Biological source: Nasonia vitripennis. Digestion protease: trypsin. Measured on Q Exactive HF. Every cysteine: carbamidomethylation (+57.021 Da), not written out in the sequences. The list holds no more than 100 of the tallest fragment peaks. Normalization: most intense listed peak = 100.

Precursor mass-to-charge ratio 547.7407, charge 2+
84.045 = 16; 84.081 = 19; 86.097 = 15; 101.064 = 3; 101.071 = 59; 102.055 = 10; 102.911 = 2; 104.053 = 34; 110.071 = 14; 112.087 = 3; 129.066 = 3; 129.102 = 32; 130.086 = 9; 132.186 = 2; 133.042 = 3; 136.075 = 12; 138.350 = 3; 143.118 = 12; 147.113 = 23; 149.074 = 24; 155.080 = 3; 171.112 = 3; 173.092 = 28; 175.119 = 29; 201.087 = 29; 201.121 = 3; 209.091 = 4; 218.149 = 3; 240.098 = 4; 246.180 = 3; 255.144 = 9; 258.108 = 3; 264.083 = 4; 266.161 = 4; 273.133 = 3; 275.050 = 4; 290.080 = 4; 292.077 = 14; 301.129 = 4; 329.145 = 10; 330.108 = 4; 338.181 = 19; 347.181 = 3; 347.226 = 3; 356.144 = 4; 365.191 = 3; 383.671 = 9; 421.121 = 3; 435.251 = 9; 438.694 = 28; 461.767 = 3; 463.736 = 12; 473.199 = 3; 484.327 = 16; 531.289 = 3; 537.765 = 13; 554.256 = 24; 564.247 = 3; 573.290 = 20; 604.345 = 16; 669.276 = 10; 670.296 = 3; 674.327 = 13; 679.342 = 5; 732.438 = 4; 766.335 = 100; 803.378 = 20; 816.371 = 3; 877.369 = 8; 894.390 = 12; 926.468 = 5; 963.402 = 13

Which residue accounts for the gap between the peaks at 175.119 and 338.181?
Gap of 163.062 observed, consistent with residue mass 163.063 for tyrosine (Y).

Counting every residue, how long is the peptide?
It has 9 residues.

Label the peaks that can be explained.
imm. E-H2O at 84.05, imm. Q at 101.07, imm. E at 102.06, imm. R-NH3 at 112.09, imm. Y at 136.08, a2 at 173.09, y1 at 175.12, b2 at 201.09, b3 at 329.15, y2 at 338.18, y6++ at 383.67, y7-H2O++ at 438.69, y4 at 554.26, y5 at 669.28, y6 at 766.34, y7-NH3 at 877.37, y7 at 894.39

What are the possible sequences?
1. AEQPDSEYR (high)